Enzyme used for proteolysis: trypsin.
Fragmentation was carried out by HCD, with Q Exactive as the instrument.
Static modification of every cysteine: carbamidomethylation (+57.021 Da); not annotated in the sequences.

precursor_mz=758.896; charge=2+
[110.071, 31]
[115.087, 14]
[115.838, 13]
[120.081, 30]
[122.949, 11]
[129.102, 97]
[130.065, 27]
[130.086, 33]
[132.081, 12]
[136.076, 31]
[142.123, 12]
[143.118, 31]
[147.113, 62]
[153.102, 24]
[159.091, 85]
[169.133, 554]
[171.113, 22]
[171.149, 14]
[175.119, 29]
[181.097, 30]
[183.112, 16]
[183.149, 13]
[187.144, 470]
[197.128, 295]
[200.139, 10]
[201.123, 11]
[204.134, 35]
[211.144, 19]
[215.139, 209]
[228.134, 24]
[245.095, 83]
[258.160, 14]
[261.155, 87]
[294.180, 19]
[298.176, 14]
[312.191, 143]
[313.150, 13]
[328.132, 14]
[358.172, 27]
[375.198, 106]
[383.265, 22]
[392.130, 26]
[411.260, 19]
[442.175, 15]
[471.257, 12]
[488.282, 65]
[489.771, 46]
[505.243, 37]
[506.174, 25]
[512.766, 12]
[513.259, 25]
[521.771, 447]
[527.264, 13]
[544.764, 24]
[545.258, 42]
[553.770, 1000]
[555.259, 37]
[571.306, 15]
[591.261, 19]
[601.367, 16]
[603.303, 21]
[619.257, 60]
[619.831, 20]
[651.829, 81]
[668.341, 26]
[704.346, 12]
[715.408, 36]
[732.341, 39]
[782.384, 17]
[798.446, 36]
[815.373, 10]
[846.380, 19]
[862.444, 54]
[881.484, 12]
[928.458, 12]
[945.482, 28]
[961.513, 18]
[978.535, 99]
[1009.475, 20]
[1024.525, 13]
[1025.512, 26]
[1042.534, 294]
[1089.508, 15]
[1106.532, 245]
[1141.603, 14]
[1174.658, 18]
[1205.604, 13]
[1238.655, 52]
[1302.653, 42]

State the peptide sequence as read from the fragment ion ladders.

Neutral precursor mass: 1515.777 Da, from m/z 758.896 at charge 2+.

y series, reading in from the C-terminus, initial value water plus a proton (19.018):
y1 147.113: +128.095 = K
y2 204.134: +57.021 = G
y3 261.155: +57.021 = G
y4 375.198: +114.043 = N
y5 488.282: +113.084 = L/I
y6 601.367: +113.085 = L/I
y7 715.408: +114.041 = N
y8 862.444: +147.036 = M(+15.99)
y9 1009.475: +147.031 = M(+15.99)
y10 1106.532: +97.057 = P
y11 1205.604: +99.072 = V
y12 1302.653: +97.049 = P
Mass difference, last y ion to MH+: 214.13 = tentatively L/I + T, order unknown

b series read N-terminus first; origin at a proton (1.007):
b2 215.139: +214.132 = tentatively L/I + T, order unknown
b3 312.191: +97.052 = P
b4 411.260: +99.069 = V

Sequence with mass gaps: (214.132 Da)PVPM[+15.9949]M[+15.9949]NLLNGGK. L stands for leucine or isoleucine, which have the same mass.

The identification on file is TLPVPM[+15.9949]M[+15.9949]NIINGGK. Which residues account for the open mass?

TL weighs 214.132, for the gap of 214.132.
The peptide's calculated mass is 1515.779 Da.

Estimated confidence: confident, 99%
Annotation: y1-H2O at 129.102; y1-NH3 at 130.086; y1 at 147.113; internal LP-CO at 183.149; a2 at 187.144; b2-H2O at 197.128; internal NI-CO at 200.139; y2 at 204.134; internal LP at 211.144; b2 at 215.139; internal NI at 228.134; internal PM[+15.9949] at 245.095; y3 at 261.155; b3-H2O at 294.180; b3 at 312.191; y4-NH3 at 358.172; y4 at 375.198; a4 at 383.265; internal PM[+15.9949]M[+15.9949] at 392.130; b4 at 411.260; y5-NH3 at 471.257; y5 at 488.282; y9 2+ at 505.243; internal PM[+15.9949]M[+15.9949]N at 506.174; y10-CH4SO 2+ at 521.771; y10-NH3 2+ at 545.258; y10 2+ at 553.770; y11-CH4SO 2+ at 571.306; y6 at 601.367; y11 2+ at 603.303; internal PM[+15.9949]M[+15.9949]NI at 619.257; y12-CH4SO 2+ at 619.831; y12 2+ at 651.829; y7 at 715.408; internal PM[+15.9949]M[+15.9949]NII at 732.341; y8-CH4SO at 798.446; y8 at 862.444; y9-CH4SO at 945.482; y9 at 1009.475; y10-CH4SO at 1042.534; y10-NH3 at 1089.508; y10 at 1106.532; y11-CH4SO at 1141.603; y11 at 1205.604; y12-CH4SO at 1238.655; y12 at 1302.653